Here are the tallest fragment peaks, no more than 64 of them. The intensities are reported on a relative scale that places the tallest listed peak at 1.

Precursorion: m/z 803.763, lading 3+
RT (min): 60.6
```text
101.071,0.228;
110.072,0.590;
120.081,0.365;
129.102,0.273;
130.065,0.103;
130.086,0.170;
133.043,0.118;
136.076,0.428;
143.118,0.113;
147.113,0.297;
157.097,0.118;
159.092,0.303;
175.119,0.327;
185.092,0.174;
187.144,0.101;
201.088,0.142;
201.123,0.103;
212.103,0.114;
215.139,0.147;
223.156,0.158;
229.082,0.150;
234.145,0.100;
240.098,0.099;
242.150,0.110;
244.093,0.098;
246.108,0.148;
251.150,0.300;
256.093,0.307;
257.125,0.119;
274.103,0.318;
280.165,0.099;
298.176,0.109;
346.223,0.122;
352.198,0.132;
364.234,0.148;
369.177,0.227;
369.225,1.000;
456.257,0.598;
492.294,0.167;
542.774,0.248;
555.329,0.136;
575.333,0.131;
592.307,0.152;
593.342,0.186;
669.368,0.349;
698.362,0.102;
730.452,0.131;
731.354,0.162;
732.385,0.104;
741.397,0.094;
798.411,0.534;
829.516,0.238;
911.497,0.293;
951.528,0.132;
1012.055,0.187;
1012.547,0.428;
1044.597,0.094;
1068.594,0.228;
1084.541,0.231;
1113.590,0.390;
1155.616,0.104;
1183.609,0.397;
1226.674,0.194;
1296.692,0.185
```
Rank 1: (cam)-DTLTSRPAQGVITTLENVSPPR (prob. 45%) / D(cam)TLTSRPAQGVITTLENVSPPR (prob. 25%)
Same sequence; the site is what is uncertain.
Measured neutral mass: 2408.267 Da
Ion assignments for the first candidate: Q immonium = 101.071, int. GV-CO = 129.102, int. GV = 157.097, y1 = 175.119, int. SP = 185.092, int. TL-CO = 187.144, int. TL = 215.139, int. EN = 244.093, a2 = 246.108, b2-H2O = 256.093, int. AQG = 257.125, b2 = 274.103, y3-NH3 = 352.198, b3-H2O = 369.177, y3 = 369.225, y4 = 456.257, b10^2+ = 542.774, y5 = 555.329, b11^2+ = 592.307, y6 = 669.368, y7 = 798.411, y8 = 911.497, y19^2+ = 1012.055, y9 = 1012.547, y20^2+ = 1068.594, b10 = 1084.541, y10 = 1113.590, a11 = 1155.616, b11 = 1183.609, y11 = 1226.674, b12 = 1296.692

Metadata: The study's record names Homo sapiens and Mus musculus. The study profiles the proteome of exosomes and exomeres from cancer cell lines, tissue explants, plasma and other bodily fluids to find pan-exosome markers and cancer-specific exosomal protein biomarkers. Sample conditions: strain: 4T1 (breast cancer cell line); material: exosomes from cell culture supernatant; extract: sequential ultracentrifugation, tryptic digest. Proteins were digested with trypsin. MS/MS fragmentation: HCD.